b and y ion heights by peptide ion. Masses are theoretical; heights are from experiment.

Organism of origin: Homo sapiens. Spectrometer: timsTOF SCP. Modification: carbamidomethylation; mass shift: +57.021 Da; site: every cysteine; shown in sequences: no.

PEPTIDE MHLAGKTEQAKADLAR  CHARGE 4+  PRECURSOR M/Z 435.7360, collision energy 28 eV
(1102.585,17%) (y(10))
(872.495,8%) (y(8))
(744.436,54%) (y(7))
(739.392,53%) (b(7))
(679.873,74%) (y(13)^2)
(673.399,47%) (y(6))
(644.354,43%) (y(12)^2)
(551.796,91%) (y(10)^2)
(545.304,94%) (y(5))
(474.267,64%) (y(4))
(436.751,46%) (y(8)^2)
(382.191,39%) (b(3))
(359.240,100%) (y(3))
(269.107,99%) (b(2))
(246.156,79%) (y(2))

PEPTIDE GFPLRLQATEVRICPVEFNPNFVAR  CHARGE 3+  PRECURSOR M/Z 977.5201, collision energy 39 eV
(1113.605,16%) (b(10))
(1093.542,9%) (y(9))
(984.030,55%) (b(17)^2)
(964.500,10%) (y(8))
(919.509,68%) (b(16)^2)
(909.478,56%) (y(15)^2)
(821.448,69%) (b(14)^2)
(741.433,100%) (b(13)^2)
(703.389,42%) (y(6))
(684.419,53%) (b(6))
(571.335,20%) (b(5))
(492.293,52%) (y(4))

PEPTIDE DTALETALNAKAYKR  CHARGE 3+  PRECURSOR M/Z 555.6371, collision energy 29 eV
(1135.658,17%) (y(10))
(1034.611,18%) (y(9))
(963.573,27%) (y(8))
(850.489,14%) (y(7))
(736.446,45%) (y(6))
(724.915,99%) (y(13)^2)
(689.396,51%) (y(12)^2)
(665.409,16%) (y(5))
(632.854,37%) (y(11)^2)
(631.293,13%) (b(6))
(568.333,25%) (y(10)^2)
(564.798,49%) (b(11)^2)
(537.314,75%) (y(4))
(517.809,6%) (y(9)^2)
(482.290,49%) (y(8)^2)
(466.277,14%) (y(3))
(425.748,85%) (y(7)^2)
(401.203,16%) (b(4))
(288.119,100%) (b(3))
(269.161,51%) (y(4)^2)
(217.082,32%) (b(2))

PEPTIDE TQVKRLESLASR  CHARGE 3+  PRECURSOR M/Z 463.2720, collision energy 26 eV
(942.537,15%) (b(8))
(775.431,48%) (y(7))
(662.347,6%) (y(6))
(643.881,41%) (y(11)^2)
(579.851,100%) (y(10)^2)
(533.304,23%) (y(5))
(530.317,35%) (y(9)^2)
(528.314,36%) (b(9)^2)
(466.270,67%) (y(8)^2)
(457.277,61%) (b(4))
(446.272,22%) (y(4))
(333.188,57%) (y(3))
(329.182,27%) (b(3))
(230.114,48%) (b(2))

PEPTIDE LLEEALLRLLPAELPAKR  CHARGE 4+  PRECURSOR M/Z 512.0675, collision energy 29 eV
(1051.651,25%) (b(9))
(938.567,44%) (b(8))
(910.044,31%) (y(16)^2)
(881.520,43%) (y(8))
(845.522,31%) (y(15)^2)
(784.468,37%) (y(7))
(713.430,80%) (y(6))
(688.940,71%) (y(12)^2)
(669.382,39%) (b(6))
(584.388,48%) (y(5))
(556.298,27%) (b(5))
(471.304,100%) (y(4))
(392.737,84%) (y(7)^2)
(374.251,75%) (y(3))
(357.219,39%) (y(6)^2)
(303.214,55%) (y(2))

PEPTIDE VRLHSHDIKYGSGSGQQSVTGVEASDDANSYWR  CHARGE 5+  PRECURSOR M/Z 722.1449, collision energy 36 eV
(969.482,75%) (b(18)^2)
(911.401,9%) (y(7))
(861.937,56%) (b(16)^2)
(796.374,55%) (y(6))
(625.344,11%) (b(10)^2)
(611.294,40%) (y(4))
(524.262,55%) (y(3))
(506.320,37%) (b(4))
(423.222,100%) (b(7)^2)
(369.261,67%) (b(3))
(361.198,63%) (y(2))

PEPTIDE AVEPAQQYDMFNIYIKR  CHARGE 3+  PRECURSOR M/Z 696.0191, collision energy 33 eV
(1199.624,14%) (y(9))
(1084.597,12%) (y(8))
(958.472,35%) (y(15)^2)
(953.557,31%) (y(7))
(893.951,71%) (y(14)^2)
(887.426,38%) (b(8))
(845.424,14%) (y(13)^2)
(809.906,32%) (y(12)^2)
(806.488,26%) (y(6))
(745.877,47%) (y(11)^2)
(724.362,24%) (b(7))
(692.445,38%) (y(5))
(681.847,6%) (y(10)^2)
(600.316,29%) (y(9)^2)
(596.304,56%) (b(6))
(579.361,100%) (y(4))
(542.802,16%) (y(8)^2)
(477.282,23%) (y(7)^2)
(416.298,29%) (y(3))
(403.748,51%) (y(6)^2)
(397.208,41%) (b(4))
(303.214,36%) (y(2))
(300.155,60%) (b(3))

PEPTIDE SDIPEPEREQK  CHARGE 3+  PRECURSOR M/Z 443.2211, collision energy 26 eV
(915.453,17%) (y(7))
(786.410,47%) (y(6))
(689.358,8%) (y(5))
(563.299,45%) (y(9)^2)
(560.315,53%) (y(4))
(506.757,100%) (y(8)^2)
(404.214,8%) (y(3))
(393.709,82%) (y(6)^2)
(275.171,49%) (y(2))

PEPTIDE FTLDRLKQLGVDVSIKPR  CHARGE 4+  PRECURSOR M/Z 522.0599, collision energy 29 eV
(970.568,9%) (y(9))
(913.547,9%) (y(8))
(874.515,16%) (b(7))
(814.478,27%) (y(7))
(786.941,24%) (b(14)^2)
(699.451,29%) (y(6))
(693.891,30%) (b(12)^2)
(670.406,19%) (y(12)^2)
(636.377,34%) (b(11)^2)
(633.336,8%) (b(5))
(600.383,100%) (y(5))
(558.332,25%) (b(9)^2)
(542.330,35%) (y(10)^2)
(513.351,32%) (y(4))
(437.761,29%) (b(7)^2)
(400.267,14%) (y(3))
(350.229,27%) (y(6)^2)
(300.695,78%) (y(5)^2)
(272.172,28%) (y(2))

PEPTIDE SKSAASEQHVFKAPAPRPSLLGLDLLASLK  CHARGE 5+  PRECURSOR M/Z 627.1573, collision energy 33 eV
(1042.651,23%) (y(10))
(929.567,11%) (y(9))
(881.035,66%) (y(17)^2)
(832.509,9%) (y(16)^2)
(796.990,26%) (y(15)^2)
(789.374,39%) (b(8))
(759.461,46%) (y(7))
(686.354,63%) (b(13)^2)
(644.434,72%) (y(6))
(531.350,57%) (y(5))
(513.254,52%) (b(10)^2)
(463.720,91%) (b(9)^2)
(445.241,56%) (b(5))
(418.266,100%) (y(4))
(347.229,22%) (y(3))
(303.166,75%) (b(3))
(260.197,82%) (y(2))

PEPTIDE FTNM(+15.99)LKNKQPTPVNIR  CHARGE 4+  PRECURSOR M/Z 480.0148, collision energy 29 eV
(993.519,16%) (b(8))
(924.526,17%) (y(8))
(796.468,33%) (y(7))
(699.415,16%) (y(6))
(598.367,100%) (y(5))
(561.292,18%) (b(9)^2)
(510.202,13%) (b(4))
(501.314,20%) (y(4))
(497.263,44%) (b(8)^2)
(402.246,25%) (y(3))
(363.166,18%) (b(3))
(299.687,34%) (y(5)^2)
(288.203,31%) (y(2))
(249.123,18%) (b(2))